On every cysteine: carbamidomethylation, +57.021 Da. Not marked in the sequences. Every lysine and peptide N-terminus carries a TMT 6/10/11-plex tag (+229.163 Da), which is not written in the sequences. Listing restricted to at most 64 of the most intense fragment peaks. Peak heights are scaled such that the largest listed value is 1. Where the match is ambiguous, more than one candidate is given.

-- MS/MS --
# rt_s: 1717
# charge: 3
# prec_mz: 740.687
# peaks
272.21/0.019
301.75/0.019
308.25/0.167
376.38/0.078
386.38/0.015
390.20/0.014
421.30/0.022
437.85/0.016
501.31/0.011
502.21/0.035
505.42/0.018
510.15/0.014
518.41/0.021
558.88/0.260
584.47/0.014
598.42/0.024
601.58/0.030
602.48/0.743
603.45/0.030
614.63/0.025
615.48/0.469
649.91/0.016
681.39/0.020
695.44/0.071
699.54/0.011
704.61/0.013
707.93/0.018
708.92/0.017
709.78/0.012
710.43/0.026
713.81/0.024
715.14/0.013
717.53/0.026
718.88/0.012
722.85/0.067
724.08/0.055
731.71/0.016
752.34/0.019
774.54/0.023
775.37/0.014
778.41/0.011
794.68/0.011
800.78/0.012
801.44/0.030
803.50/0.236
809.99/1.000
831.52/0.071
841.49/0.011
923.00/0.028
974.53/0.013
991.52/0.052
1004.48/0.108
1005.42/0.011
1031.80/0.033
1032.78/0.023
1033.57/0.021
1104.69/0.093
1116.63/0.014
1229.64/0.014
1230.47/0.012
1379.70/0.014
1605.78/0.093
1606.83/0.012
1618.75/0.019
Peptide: RNDPECDLCGGDPEK
Match probability: 0.99
Theoretical neutral mass: 2219.0353 Da
Share of listed intensity explained: 80%
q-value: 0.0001
Source protein: E3 ubiquitin-protein ligase UHRF2 (UHRF2, Q96PU4)
Position in protein: 326-340
Peak labels: b3^2 at 308.25, y1 at 376.38, b1 at 386.38, b5^2 at 421.30, b7^2 at 558.88, b3-NH3 at 598.42, y9-H2O^2 at 601.58, y3 at 602.48, y3+i at 603.45, b3 or b8^2 at 615.48, y10-H2O^2 at 681.39, y4 at 717.53, y5 at 774.54, y5+i at 775.37, y12^2 at 803.50, b12^2 at 809.99, y6 at 831.52, b14^2 at 923.00, y7 at 991.52, y8 at 1104.69, b7 at 1116.63, b8 at 1229.64, b8+i at 1230.47, y10 at 1379.70, y12 at 1605.78, y12+i at 1606.83, b12 at 1618.75

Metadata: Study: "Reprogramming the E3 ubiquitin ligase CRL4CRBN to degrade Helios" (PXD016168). Biological source: Homo sapiens. Conditions of this sample: run type: fraction series; strain: Jurkat; material: cells; health: T-cell acute lymphoblastic leukemia cell line; time: 4 hours; tmt channels: vehicle (DMSO) x3, ALV1 1 µM, ALV2 1 µM; fraction: 11. The digesting enzyme was trypsin. Peptides were fragmented with CID and the spectra were recorded on Orbitrap Fusion Lumos. Fragments were measured at unit resolution, so match them within 0.5 m/z.